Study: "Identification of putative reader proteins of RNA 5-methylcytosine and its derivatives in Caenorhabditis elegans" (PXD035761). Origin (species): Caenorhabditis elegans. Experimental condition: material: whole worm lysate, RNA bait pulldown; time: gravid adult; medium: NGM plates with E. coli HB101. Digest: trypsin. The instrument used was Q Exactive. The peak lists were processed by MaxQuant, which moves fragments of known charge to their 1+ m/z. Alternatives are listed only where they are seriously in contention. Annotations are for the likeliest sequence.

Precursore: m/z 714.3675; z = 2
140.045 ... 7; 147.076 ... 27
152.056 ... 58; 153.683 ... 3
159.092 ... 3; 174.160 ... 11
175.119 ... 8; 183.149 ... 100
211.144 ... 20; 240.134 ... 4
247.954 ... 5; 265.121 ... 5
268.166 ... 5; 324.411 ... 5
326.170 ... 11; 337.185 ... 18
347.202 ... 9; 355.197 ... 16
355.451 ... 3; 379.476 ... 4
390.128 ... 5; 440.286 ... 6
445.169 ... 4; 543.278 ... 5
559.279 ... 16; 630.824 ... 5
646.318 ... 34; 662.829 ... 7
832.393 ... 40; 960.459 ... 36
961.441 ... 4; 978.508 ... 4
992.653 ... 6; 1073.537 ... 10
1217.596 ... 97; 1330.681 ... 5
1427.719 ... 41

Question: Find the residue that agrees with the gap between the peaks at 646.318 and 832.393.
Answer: A difference of 186.075 is observed; it matches tryptophan (W), residue mass 186.079.

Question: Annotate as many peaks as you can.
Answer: immonium W = 159.092; y_1 = 175.119; a_2 = 183.149; b_2 = 211.144; b_3 = 268.166; b_4-H2O = 337.185; y_3 = 347.202; b_4 = 355.197; y_5 = 559.279; y_6 = 646.318; y_7 = 832.393; y_8 = 960.459; y_9 = 1073.537; y_11 = 1217.596; y_12 = 1330.681; prec = 1427.719

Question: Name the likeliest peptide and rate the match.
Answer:
1. PIGSLQWSPDATR (prob. 0.99)

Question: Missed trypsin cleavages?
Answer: Missed sites: 0.